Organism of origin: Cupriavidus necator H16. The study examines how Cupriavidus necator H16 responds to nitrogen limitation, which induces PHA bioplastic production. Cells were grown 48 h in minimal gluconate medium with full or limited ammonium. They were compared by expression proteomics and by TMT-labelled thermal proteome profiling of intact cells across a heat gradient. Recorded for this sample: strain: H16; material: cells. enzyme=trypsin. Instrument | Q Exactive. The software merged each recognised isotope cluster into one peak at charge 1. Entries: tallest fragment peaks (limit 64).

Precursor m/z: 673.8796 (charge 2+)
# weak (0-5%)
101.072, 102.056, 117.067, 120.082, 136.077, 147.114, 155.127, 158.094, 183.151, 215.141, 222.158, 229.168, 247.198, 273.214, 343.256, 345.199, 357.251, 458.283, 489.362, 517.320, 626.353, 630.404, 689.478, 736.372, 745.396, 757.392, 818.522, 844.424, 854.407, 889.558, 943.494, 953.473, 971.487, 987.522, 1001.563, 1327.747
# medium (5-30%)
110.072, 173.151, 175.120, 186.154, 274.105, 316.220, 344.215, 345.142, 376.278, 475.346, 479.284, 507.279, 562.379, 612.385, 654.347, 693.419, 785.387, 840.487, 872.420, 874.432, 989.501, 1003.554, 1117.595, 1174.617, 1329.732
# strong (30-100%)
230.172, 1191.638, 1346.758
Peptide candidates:
* (tmt)-NYFMSVK(tmt): high
Formula: C57[13C]8H101N11[15N]2O15S
Calculated mass: 1345.7470 Da
Share of listed intensity explained: 63%
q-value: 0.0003
Measured neutral mass: 1345.745 Da
Cleavage: one end was not made by the enzyme
Stretches of unproven order: none
Explained peaks: 1346.76 [p] | 230.17 [cleaved tag] | 376.28 [y1] | 344.22 [b1] | 507.28 [b2] | 654.35 [b3] | 562.38 [y3] | 693.42 [y4] | 872.42 [b5] | 479.28 [a2] | 785.39 [b4] | 840.49 [y5] | 1003.55 [y6] | 316.22 [a1] | 475.35 [y2] | 626.35 [a3] | 971.49 [b6] | 136.08 [imm. Y] | 854.41 [b5-18] | 120.08 [imm. F] | 943.49 [a6] | 953.47 [b6-18] | 844.42 [a5] | 757.39 [a4]